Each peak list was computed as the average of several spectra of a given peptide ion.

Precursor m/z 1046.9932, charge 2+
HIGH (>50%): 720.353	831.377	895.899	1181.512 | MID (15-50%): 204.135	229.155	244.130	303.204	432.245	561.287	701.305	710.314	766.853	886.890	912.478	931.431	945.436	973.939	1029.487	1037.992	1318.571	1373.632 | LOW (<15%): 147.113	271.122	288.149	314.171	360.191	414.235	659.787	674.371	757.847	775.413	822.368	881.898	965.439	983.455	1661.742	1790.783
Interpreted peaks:
  147.113 y1+
  204.135 y2+
  271.122 b2-NH3+
  288.149 b2+
  303.204 y3+
  414.235 y4-H2O+
  432.245 y4+
  561.287 y5+
  659.787 b11++
  674.371 y6+
  701.305 b12-H2O++
  710.314 b12++
  720.353 b6+
  757.847 b13-H2O++
  766.853 b13++
  775.413 y7+
  822.368 b14-H2O++
  831.377 b14++
  886.890 b15-H2O++
  895.899 b15++
  912.478 y8+
  945.436 b16++
  965.439 b8+
  973.939 b17++
  1037.992 p-H2O++
  1181.512 b10+
  1318.571 b11+
  1373.632 y12+
  1661.742 b14+
  1790.783 b15+
Leading candidate: MRFGIDMNTDHTLEEVGK
Chance of being right: 0.99
Modified residues: none | Molecular formula: C88H141N25O30S2 | Theoretical neutral mass: 2091.9718 Da | Share of listed intensity explained: 84% | Residues the ladder does not order: M1-R2, F3-D6, M7-N8, T9-D10

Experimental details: Sample from Escherichia coli. MS/MS fragmentation: HCD.